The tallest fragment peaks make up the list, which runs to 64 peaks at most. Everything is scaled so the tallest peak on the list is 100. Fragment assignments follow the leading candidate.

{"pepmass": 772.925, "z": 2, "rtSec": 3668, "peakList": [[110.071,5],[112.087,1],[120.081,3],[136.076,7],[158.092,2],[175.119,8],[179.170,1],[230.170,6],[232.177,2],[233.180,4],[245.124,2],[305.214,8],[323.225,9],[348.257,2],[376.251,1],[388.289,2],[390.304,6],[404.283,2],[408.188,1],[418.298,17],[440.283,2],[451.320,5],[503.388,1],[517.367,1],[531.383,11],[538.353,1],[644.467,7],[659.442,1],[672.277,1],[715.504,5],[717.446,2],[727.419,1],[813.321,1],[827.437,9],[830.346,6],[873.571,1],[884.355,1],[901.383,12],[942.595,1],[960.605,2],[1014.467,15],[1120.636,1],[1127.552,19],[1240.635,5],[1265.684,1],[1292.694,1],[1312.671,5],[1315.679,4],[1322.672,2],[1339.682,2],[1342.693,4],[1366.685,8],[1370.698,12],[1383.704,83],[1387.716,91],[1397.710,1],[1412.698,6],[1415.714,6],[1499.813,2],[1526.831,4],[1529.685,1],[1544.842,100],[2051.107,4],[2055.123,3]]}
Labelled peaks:
175.119,y1 +R
672.277,y5
830.346,y7 +GT
901.383,y8 +A
1014.467,y9 +I
1127.552,y10 +I
418.298,b1 +(+304.21)-L
531.383,b2 +I
644.467,b3 +I
715.504,b4 +A
873.571,b6 +GT
960.605,b7 +S
1120.636,b8 +C(+57.02)
158.092,y1-NH3
245.124,y2-NH3
408.188,y3-NH3
813.321,y7-NH3
884.355,y8-NH3
942.595,b7-H2O
1265.684,b9-H2O
390.304,a1
503.388,a2
1544.842,precursor
112.087,Imm-R-NH3
136.076,Imm-Y
305.214,whole tag
Candidate: (+304.21)-LIIAGTSC(+57.02)YSR
Confidence: 0.99
Mods: a TMTpro tag on the N-terminus and carbamidomethylation on C8
Molecular formula: C61[13C]7H114N16[15N]2O20S
Bonds covered: 8 of 10
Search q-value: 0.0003
Protein: Serine hydroxymethyltransferase (Shmt1, Q6TXG7)
Location: 394-404
Taxon: Rattus norvegicus

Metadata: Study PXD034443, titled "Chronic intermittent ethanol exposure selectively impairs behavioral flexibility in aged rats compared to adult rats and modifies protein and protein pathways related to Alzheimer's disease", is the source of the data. In terms of species, the sample is from Rattus norvegicus. Conditions of this sample: material: hippocampus; time: aged (70 weeks old at start); tmt mix: ethanol gavage and water gavage rats; fraction: 18. Digestion protease: trypsin. Instrument: Q Exactive HF.